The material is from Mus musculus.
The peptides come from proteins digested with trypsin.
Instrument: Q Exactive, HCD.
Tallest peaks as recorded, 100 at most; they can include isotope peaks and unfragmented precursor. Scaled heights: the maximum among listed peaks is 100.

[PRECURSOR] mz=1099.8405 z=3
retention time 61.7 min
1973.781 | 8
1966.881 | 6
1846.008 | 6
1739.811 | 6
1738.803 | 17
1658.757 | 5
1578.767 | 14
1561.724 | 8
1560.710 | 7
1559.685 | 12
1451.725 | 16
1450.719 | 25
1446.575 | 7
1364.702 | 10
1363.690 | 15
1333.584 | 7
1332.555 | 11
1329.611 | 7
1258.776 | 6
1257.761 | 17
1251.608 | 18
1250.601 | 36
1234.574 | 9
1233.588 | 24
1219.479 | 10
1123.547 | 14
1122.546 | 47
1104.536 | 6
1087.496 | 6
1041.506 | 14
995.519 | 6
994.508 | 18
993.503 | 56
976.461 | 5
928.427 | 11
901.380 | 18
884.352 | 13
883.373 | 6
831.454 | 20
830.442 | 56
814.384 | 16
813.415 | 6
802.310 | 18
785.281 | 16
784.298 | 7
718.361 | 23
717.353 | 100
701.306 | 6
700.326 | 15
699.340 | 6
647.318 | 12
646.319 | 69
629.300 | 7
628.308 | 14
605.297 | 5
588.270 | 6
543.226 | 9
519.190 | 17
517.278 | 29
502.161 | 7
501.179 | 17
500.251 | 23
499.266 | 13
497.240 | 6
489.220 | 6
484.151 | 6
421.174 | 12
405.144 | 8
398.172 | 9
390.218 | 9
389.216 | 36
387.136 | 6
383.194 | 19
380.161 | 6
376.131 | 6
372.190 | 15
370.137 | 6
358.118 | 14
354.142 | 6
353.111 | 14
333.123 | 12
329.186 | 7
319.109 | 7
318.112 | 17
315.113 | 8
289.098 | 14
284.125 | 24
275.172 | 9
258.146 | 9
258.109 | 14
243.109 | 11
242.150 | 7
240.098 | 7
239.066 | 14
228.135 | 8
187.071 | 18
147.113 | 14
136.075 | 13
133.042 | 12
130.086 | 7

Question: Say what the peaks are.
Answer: 717.35 -> y6, 646.32 -> y5, 830.44 -> y7, 993.50 -> y8, 1122.55 -> y9, 1250.60 -> y10, 389.22 -> y3, 517.28 -> y4, 1450.72 -> y12, 284.13 -> internal PGE, 1233.59 -> y10-NH3, 718.36 -> y6 iso1, 500.25 -> y4-NH3, 383.19 -> internal PGEV, 187.07 -> b2, 994.51 -> y8 iso1, 901.38 -> b9, 802.31 -> b8, 1251.61 -> y10 iso1, 501.18 -> b5-H2O, 519.19 -> b5, 1738.80 -> y14, 318.11 -> b3, 1451.73 -> y12 iso1, 785.28 -> b8-NH3, 1363.69 -> y11, 372.19 -> y3-NH3, 700.33 -> y6-NH3, 147.11 -> y1, 289.10 -> internal C[+57.0215]Q, 258.11 -> internal QE, 1123.55 -> y9 iso1, 1578.77 -> y13, 358.12 -> internal C[+57.0215]QS-H2O, 628.31 -> y5-H2O, 136.08 -> Imm-Y, 884.35 -> b9-NH3, 499.27 -> y4-H2O, 333.12 -> internal MSN, 421.17 -> internal QEY, 133.04 -> Imm-C(cam), 647.32 -> y5 iso1, 1559.69 -> b15, 1332.56 -> b13, 243.11 -> internal QN, 1364.70 -> y11 iso1, 1219.48 -> b12, 390.22 -> y3 iso1, 543.23 -> internal PGEVC[+57.0215], 258.15 -> y2-NH3, 275.17 -> y2, 405.14 -> b4, 315.11 -> internal MSN-H2O, 228.14 -> internal LN, 629.30 -> y5-NH3, 319.11 -> internal C[+57.0215]SA, 130.09 -> y1-NH3, 784.30 -> b8-H2O, 240.10 -> internal QE-H2O, 502.16 -> b5-NH3, 242.15 -> internal LQ, 1739.81 -> y14 iso1, 995.52 -> y8 iso2, 699.34 -> y6-H2O, 883.37 -> b9-H2O, 813.42 -> y7-NH3, 387.14 -> b4-H2O, 376.13 -> internal C[+57.0215]QS, 1104.54 -> y9-H2O, 976.46 -> y8-NH3

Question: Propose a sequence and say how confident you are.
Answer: GEMSNPGEVC[+57.0215]SALNLC[+57.0215]QSLQEYLAEQNQK (confidence 99%)

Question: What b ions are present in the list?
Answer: b2, b3, b4, b5, b8, b9, b12, b13 and b15.

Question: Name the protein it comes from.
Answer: Prosaposin (Psap, Q61207), residues 123 to 151.

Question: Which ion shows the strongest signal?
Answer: Identity of m/z 717.353: y6 - the last 6 residues (AEQNQK), charge 1+.

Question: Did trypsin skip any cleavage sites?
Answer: Count: 0.